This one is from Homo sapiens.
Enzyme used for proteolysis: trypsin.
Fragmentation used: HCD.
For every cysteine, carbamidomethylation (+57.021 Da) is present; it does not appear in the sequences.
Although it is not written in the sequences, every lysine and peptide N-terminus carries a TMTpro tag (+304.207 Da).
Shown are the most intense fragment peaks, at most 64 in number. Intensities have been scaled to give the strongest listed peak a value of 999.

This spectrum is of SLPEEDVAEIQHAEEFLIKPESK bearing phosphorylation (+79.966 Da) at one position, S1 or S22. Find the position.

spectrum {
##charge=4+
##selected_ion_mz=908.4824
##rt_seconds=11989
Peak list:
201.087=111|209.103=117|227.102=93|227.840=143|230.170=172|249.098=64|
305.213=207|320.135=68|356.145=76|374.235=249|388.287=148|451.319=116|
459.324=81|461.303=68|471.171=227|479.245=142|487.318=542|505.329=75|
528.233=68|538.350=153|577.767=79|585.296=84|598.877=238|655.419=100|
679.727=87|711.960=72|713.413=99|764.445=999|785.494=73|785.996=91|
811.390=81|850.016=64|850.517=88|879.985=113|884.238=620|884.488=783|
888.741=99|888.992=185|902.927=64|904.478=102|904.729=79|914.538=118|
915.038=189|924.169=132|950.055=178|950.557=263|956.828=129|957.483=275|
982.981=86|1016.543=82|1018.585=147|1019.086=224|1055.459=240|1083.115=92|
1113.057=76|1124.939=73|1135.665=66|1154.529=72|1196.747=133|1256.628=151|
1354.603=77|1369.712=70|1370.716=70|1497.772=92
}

site: S1 | peptide: S[Phospho]LPEEDVAEIQHAEEFLIKPESK. A fit to y5(2+) at 598.877, y4 at 764.445 and b6 at 1055.459 is obtained with S1 and not with S22.

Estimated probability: 0.99
Peak labels: 201.087 -> internal AE, 209.103 -> internal HA, 227.102 -> internal PE, 305.213 -> tag ion, 356.145 -> internal PEE, 451.319 -> y1, 471.171 -> internal PEED, 487.318 -> b2-H3PO4, 538.350 -> y2, 585.296 -> b2, 598.877 -> y5(2+), 655.419 -> y6(2+), 711.960 -> y7(2+), 713.413 -> b4-H3PO4, 764.445 -> y4, 785.494 -> y8(2+), 785.996 -> y8(2+) M+1, 811.390 -> b4, 850.016 -> y9(2+), 850.517 -> y9(2+) M+1, 914.538 -> y10(2+), 915.038 -> y10(2+) M+1, 950.055 -> y11(2+), 950.557 -> y11(2+) M+1, 957.483 -> b6-H3PO4, 1018.585 -> y12(2+), 1019.086 -> y12(2+) M+1, 1055.459 -> b6, 1154.529 -> b7, 1196.747 -> y5, 1256.628 -> b9-H3PO4, 1354.603 -> b9, 1369.712 -> b10-H3PO4, 1370.716 -> b10-H3PO4 M+1, 1497.772 -> b11-H3PO4